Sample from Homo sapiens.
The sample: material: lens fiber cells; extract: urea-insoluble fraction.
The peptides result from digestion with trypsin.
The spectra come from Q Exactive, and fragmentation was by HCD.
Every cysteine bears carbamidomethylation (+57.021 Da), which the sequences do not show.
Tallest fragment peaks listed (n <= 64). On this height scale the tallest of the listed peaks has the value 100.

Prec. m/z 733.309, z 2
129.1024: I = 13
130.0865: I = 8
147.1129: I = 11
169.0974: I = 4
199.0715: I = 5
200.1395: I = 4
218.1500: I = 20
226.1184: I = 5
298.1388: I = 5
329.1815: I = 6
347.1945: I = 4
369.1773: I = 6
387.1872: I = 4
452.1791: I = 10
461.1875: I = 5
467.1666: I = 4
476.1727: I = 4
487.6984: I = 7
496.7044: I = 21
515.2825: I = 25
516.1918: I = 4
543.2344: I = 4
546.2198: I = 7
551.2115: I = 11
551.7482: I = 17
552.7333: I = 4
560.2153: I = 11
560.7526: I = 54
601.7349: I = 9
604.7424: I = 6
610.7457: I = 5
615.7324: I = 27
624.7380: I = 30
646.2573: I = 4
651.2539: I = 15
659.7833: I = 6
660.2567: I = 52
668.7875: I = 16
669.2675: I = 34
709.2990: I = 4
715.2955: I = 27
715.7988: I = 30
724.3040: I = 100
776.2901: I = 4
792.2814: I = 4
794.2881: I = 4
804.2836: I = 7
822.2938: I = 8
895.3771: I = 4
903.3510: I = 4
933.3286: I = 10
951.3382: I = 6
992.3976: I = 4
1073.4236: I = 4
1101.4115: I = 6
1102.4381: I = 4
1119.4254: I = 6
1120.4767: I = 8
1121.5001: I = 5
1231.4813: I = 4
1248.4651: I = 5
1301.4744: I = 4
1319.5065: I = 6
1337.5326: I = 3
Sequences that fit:
* ESEPQAAAEPAEAK and a calcium ion in place of two protons (+37.947 Da), position not fixed by the fragments, probability 0.90
Source protein: Brain acid soluble protein 1 (BASP1, P80723); Neutral mass: 1464.603 Da
Matched peaks:
| m/z | ion |
|---|---|
| 724.30 | precursor-H2O 2+ |
| 560.75 | y11 2+ |
| 515.28 | y5 |
| 218.15 | y2 |
| 551.75 | y11-H2O 2+ |
| 668.79 | y13 2+ |
| 129.10 | y1-H2O |
| 147.11 | y1 |
| 933.33 | b9-H2O |
| 130.09 | y1-NH3 |
| 329.18 | y3-H2O |
| 1319.51 | b13 |
| 1119.43 | b11 |
| 369.18 | int(PAEA) |
| 1101.41 | b11-H2O |
| 951.34 | b9 |
| 659.78 | y13-H2O 2+ |
| 298.14 | int(PAE) |
| 199.07 | b2-H2O |
| 1248.47 | b12 |
| 226.12 | int(PQ) |
| 347.19 | y3 |
| 169.10 | int(PA) |
| 895.38 | y9 |
| 200.14 | y2-H2O |